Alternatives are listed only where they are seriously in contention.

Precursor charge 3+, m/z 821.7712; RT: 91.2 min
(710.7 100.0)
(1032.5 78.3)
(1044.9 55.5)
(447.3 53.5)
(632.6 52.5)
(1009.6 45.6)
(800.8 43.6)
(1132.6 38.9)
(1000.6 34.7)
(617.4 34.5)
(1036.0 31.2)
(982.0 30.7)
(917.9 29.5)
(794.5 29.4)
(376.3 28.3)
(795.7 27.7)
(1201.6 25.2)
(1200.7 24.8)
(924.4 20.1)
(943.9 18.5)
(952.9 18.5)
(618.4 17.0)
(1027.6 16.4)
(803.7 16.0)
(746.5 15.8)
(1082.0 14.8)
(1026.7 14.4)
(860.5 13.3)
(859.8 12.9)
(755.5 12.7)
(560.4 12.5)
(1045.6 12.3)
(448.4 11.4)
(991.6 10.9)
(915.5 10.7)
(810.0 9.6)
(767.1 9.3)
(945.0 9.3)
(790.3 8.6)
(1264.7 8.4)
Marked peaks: y1 = 376.3, y2 = 447.3, y3 = 560.4, y4 = 617.4, y5 = 746.5, y10++ = 632.6, y11++ = 710.7, y12++ = 767.1, y15++ = 917.9, y16++ = 982.0, y17++ = 1032.5, y18++ = 1082.0, y19++ = 1132.6, b11 = 1200.7, b17++ = 924.4, b18++ = 952.9, b20++ = 1044.9, b10-NH3 = 1027.6, b16++ or y14++ = 859.8, y2 M+1 = 448.4, y4 M+1 = 618.4
Rank 1: SITVTQDEGIRPSTTMEGLAK[TMT6plex]
Est. probability: 99%
Mods: a TMT 6/10/11-plex tag on K21; Chemical formula: C101[13C]4H180N27[15N]O37S; Monoisotopic mass: 2462.2889 Da; Precursor mass error: +1.1 ppm; Cleavages seen: 13 of 20; Taxon: Homo sapiens; Precursor neutral mass: 2462.292 Da

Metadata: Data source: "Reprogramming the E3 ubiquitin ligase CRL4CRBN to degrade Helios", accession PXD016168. Source organism: Homo sapiens. Conditions of this sample: run type: fraction series; strain: Jurkat; material: cells; health: T-cell acute lymphoblastic leukemia cell line; time: 4 hours; tmt channels: vehicle (DMSO) x3, ALV1 1 µM, ALV2 1 µM; fraction: 7. Digestion was done with trypsin. Instrument used: Orbitrap Fusion Lumos. Fragmentation used: CID. Fragments were measured at unit resolution, so match them within 0.5 m/z.